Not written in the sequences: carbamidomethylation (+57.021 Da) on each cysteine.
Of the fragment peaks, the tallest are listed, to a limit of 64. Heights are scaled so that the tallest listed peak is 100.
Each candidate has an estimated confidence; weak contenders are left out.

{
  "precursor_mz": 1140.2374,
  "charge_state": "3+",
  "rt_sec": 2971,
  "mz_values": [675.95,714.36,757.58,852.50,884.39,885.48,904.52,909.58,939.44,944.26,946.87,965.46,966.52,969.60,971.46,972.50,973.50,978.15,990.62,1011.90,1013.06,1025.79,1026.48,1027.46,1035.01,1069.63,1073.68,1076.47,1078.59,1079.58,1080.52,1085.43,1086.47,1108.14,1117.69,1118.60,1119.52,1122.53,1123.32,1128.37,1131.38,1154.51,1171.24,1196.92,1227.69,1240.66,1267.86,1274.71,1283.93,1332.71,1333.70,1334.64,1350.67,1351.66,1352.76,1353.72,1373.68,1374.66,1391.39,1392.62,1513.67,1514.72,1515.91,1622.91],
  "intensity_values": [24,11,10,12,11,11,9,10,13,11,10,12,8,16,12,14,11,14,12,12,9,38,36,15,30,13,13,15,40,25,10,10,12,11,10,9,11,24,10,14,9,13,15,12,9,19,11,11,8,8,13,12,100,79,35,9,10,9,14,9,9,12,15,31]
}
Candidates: unidentified

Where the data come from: The sample: run type: standard; material: synthetic tryptic peptide pool. The fragmentation method was CID, and the measurements were made on Orbitrap Fusion ETD. Fragment masses are of low resolution, good to about 0.5 m/z. Origin: chemical peptide synthesis.